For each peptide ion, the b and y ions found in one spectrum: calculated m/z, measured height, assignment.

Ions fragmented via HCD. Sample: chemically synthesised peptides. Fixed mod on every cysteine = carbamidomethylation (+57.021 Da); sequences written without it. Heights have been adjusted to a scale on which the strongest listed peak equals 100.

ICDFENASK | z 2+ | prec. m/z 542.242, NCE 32
147.113 43 y1
234.145 31 y2
274.122 31 b2
305.182 12 y3
348.172 6 y6++
389.149 15 b3
419.225 24 y4
485.700 27 y8++
548.267 16 y5
695.336 46 y6
779.303 1 b6
810.363 93 y7
970.393 100 y8

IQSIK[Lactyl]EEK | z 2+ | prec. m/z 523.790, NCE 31
147.113 31 y1
242.150 22 b2
276.155 13 y2
321.695 1 b5++
329.182 4 b3
403.219 3 y6++
405.198 10 y3
442.266 7 b4
467.248 11 y7++
605.314 27 y4
642.382 2 b5
771.425 3 b6
805.430 100 y6
900.467 1 b7
933.489 30 y7

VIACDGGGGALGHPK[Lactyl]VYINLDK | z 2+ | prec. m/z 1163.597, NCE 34
147.113 38 y1
213.160 76 b2
262.140 61 y2
284.197 22 b3
375.224 36 y3
489.267 63 y4
602.351 31 y5
765.414 45 y6
864.483 14 y7
884.473 9 y17++
1028.483 8 b12
1161.651 100 y9
1298.710 10 y10
1355.732 15 y11
1468.816 10 y12

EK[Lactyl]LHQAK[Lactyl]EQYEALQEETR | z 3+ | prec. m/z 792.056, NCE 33
175.119 30 y1
276.167 28 y2
330.166 21 b2
405.209 16 y3
490.264 14 b7++
534.252 42 y4
554.785 14 b8++
580.309 8 b4
618.815 22 b9++
662.310 71 y5
700.346 9 b10++
708.367 16 b5
775.394 68 y6
779.405 37 b6
846.432 100 y7
975.474 80 y8
979.521 38 b7
1108.563 31 b8
1138.537 59 y9
1236.622 22 b9
1266.596 14 y10
1395.639 10 y11
1399.685 4 b10
1528.728 4 b11

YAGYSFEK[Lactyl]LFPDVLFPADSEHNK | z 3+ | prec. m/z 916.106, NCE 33
147.113 17 y1
235.108 17 b2
261.156 8 y2
292.129 10 b3
398.215 21 y3
449.207 32 y8++
522.741 3 y9++
527.257 4 y4
614.289 17 y5
729.316 12 y6
800.353 15 y7
897.406 100 y8
1018.452 7 b8
1044.474 32 y9
1131.536 11 b9
1157.559 15 y10
1256.605 6 y21++
1256.627 6 y11
1278.604 9 b10
1468.707 18 y13
1615.775 4 y14

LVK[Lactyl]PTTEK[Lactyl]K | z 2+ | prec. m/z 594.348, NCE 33
147.113 7 y1
213.160 7 b2
347.229 14 y2
388.213 4 y6++
413.276 18 b3
476.271 2 y3
488.271 25 y7++
537.806 1 y8++
577.319 7 y4
678.367 9 y5
775.420 100 y6
975.536 27 y7
1074.604 1 y8

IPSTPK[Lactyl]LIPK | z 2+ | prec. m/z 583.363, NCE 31
147.113 64 y1
211.144 23 b2
244.166 100 y2
298.176 11 b3
357.250 8 y3
384.255 30 y6++
399.224 14 b4
405.242 4 b7++
434.779 11 y7++
470.334 3 y4
526.821 90 y9++
696.393 16 b6
767.503 43 y6
809.477 55 b7
868.550 20 y7
955.582 45 y8
1052.635 14 y9

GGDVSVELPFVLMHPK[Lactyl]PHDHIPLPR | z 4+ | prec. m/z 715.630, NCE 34
115.050 12 b2
175.119 63 y1
230.077 93 b3
272.172 21 y2
329.146 15 b4
416.178 7 b5
482.309 64 y4
541.299 22 y9++
587.319 10 y14+++
595.393 10 y5
689.883 75 y11++
701.716 60 y17+++
732.452 62 y6
739.410 10 y18+++
741.376 8 b14++
758.413 40 y12++
823.933 28 y13++
880.475 32 y14++
930.009 10 y15++
1003.543 10 y16++
1052.070 100 y17++
1081.590 44 y9
1108.612 14 y18++
1173.133 17 y19++
1378.759 66 y11
1515.818 11 y12

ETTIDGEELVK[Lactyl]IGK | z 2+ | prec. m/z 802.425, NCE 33
147.113 21 y1
204.134 69 y2
231.098 17 b2
317.218 40 y3
332.145 28 b3
517.334 88 y4
560.256 6 b5
616.403 32 y5
729.372 10 b13++
729.487 22 y6
858.529 32 y7
987.572 9 y8
988.447 5 b9
1044.594 55 y9
1159.620 100 y10
1272.705 16 y11
1373.752 12 y12

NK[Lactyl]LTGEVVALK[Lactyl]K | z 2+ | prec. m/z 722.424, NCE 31
147.113 10 y1
315.166 100 b2
347.229 23 y2
407.719 1 b7++
428.250 26 b3
457.253 1 b8++
460.313 13 y3
529.298 4 b4
531.350 12 y4
586.320 1 b5
630.419 6 y5
649.372 1 b11++
665.403 1 y11++
715.362 1 b6
729.487 7 y6
814.430 1 b7
858.529 4 y7
913.499 2 b8
915.551 16 y8
984.536 2 b9
1016.599 39 y9
1097.620 1 b10
1129.683 31 y10
1329.799 1 y11

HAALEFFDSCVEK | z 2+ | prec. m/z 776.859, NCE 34
147.113 86 y1
209.103 100 b2
276.155 15 y2
280.140 32 b3
375.224 9 y3
393.224 22 b4
522.267 19 b5
535.254 9 y4
622.286 34 y5
669.336 23 b6
737.313 11 y6
816.404 8 b7
931.431 10 b8
1018.463 11 b9
1031.450 12 y8
1160.493 11 y9
1178.494 12 b10
1273.577 8 y10
1344.614 27 y11
1415.651 11 y12

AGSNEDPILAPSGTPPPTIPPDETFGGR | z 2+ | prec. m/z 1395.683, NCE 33
175.119 8 y1
459.183 9 b5
574.210 17 b6
666.321 22 y6
784.347 11 b8
897.431 14 b9
968.468 11 b10
975.453 100 y9
1383.690 11 y13
1480.743 43 y14
1822.897 31 y18

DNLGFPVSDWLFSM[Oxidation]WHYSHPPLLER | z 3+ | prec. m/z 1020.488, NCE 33
175.119 17 y1
230.077 66 b2
304.162 3 y2
343.161 20 b3
400.183 34 b4
417.246 3 y3
547.251 7 b5
624.828 4 y10++
627.382 14 y5
724.435 100 y6
834.901 4 y13++
861.494 16 y7
908.435 8 y14++
948.526 22 y8
964.977 5 y15++
1058.017 5 y16++
1111.589 22 y9
1115.531 3 y17++
1159.047 10 y18++
1208.581 6 y19++
1248.648 17 y10
1257.107 19 y20++
1359.152 6 y22++
1434.728 9 y11

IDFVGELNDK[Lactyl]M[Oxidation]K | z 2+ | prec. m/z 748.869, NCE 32
147.113 26 y1
229.118 71 b2
294.148 14 y2
376.187 80 b3
475.255 31 b4
494.264 22 y3
511.745 2 y8++
532.277 2 b5
561.279 8 y9++
602.298 1 b10++
609.291 14 y4
661.319 14 b6
675.816 1 b11++
692.327 5 y11++
723.334 23 y5
774.403 3 b7
836.418 18 y6
965.461 16 y7
1003.473 2 b9
1022.482 100 y8
1121.551 14 y9
1203.589 1 b10
1268.619 5 y10